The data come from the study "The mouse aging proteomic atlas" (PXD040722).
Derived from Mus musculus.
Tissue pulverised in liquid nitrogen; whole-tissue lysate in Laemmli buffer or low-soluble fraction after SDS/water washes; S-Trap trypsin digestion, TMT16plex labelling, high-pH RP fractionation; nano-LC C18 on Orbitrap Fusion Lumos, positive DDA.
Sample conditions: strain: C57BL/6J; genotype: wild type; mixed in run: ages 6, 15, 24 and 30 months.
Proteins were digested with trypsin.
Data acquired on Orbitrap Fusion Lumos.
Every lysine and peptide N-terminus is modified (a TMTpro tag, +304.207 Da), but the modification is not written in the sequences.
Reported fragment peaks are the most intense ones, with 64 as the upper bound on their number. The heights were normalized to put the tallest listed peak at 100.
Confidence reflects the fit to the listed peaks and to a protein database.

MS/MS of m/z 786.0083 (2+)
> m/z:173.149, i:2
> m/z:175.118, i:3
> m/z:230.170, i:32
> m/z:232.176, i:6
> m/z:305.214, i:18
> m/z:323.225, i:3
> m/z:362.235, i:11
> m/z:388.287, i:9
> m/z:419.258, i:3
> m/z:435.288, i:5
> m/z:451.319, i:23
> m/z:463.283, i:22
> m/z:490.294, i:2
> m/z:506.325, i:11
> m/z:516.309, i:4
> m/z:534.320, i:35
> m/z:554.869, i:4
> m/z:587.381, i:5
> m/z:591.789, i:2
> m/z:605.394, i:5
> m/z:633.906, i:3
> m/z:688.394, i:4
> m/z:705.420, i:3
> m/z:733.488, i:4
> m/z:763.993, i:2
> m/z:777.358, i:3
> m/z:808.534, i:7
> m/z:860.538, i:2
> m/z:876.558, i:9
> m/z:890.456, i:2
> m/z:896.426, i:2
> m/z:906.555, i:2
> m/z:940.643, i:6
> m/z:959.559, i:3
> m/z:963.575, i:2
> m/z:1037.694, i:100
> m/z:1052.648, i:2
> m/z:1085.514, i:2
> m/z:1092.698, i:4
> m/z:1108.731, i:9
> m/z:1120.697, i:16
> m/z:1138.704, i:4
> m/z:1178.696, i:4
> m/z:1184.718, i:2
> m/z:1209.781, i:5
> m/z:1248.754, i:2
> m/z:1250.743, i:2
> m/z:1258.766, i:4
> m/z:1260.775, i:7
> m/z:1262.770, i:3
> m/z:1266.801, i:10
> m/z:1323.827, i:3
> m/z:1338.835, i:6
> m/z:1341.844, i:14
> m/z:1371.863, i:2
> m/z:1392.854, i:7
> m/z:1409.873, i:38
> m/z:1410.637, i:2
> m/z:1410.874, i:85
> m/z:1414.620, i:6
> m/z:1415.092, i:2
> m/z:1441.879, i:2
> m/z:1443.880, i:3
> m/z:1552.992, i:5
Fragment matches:
* 305.21 = cleaved tag
* 362.24 = b1
* 435.29 = a2
* 451.32 = y1
* 463.28 = b2
* 506.33 = a3
* 516.31 = b3-18
* 534.32 = b3
* 554.87 = y5^2+
* 587.38 = PGK internal
* 605.39 = y6^2+
* 688.39 = b5
* 940.64 = y3
* 1037.69 = y4
* 1092.70 = a6
* 1108.73 = y5
* 1120.70 = b6
* 1209.78 = y6
Candidate: GTAPGKK (99%)
Modifications: only the fixed ones
Formula: C52[13C]21H126N12[15N]6O18
Calculated mass: 1570.0024 Da